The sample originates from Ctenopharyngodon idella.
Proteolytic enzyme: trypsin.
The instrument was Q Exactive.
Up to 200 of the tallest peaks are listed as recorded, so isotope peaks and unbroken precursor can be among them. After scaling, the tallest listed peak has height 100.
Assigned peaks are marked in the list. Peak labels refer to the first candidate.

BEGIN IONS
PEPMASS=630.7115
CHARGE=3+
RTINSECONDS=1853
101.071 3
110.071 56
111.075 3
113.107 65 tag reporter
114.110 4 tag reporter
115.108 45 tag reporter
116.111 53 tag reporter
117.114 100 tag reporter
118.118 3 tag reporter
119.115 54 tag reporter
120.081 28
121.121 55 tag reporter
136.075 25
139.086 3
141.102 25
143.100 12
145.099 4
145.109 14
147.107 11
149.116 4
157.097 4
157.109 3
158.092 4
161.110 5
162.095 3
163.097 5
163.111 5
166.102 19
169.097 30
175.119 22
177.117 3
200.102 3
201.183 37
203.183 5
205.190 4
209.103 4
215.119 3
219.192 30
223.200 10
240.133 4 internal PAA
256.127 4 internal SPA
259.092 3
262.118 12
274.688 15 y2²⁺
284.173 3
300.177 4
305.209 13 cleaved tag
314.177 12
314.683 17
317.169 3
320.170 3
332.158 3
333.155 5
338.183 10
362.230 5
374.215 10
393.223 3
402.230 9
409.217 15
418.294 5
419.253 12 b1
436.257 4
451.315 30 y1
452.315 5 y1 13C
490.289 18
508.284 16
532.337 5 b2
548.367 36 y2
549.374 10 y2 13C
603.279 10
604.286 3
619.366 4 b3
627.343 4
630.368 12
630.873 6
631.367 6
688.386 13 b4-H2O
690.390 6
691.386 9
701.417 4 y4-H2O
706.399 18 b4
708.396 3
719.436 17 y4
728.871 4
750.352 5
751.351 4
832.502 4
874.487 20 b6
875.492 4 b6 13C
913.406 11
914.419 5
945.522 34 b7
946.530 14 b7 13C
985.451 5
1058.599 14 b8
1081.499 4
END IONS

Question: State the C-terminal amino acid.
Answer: K, that is, lysine.

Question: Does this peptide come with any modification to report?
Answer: Reportable modification: yes; an iTRAQ 8-plex tag on the N-terminus and an iTRAQ 8-plex tag on K13.

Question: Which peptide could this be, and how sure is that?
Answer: (itraq8)-NLSSPAAIIGNPK(itraq8) [0.99]